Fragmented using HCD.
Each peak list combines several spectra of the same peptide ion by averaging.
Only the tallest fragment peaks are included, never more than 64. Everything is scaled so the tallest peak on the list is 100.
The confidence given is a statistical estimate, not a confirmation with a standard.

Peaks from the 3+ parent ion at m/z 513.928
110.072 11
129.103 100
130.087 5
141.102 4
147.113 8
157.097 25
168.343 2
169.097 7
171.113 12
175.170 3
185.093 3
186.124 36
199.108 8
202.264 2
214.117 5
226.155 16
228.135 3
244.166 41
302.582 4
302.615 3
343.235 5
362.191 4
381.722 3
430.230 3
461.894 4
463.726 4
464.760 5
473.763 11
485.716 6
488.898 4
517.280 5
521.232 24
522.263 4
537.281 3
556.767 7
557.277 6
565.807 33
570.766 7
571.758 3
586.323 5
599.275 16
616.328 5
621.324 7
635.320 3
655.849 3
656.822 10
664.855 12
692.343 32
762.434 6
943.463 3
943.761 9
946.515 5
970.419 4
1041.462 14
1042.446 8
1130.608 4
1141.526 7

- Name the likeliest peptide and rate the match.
  GVATGRSGMHQDVPK (99%)

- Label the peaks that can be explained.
  110.072 H immonium; 129.103 a2; 130.087 y1-NH3; 147.113 y1; 157.097 b2; 171.113 internal VA; 226.155 y2-H2O; 228.135 b3; 244.166 y2; 343.235 y3; 362.191 y6++; 461.894 y13+++; 586.323 y5; 599.275 b12++; 656.822 y12++; 692.343 y13++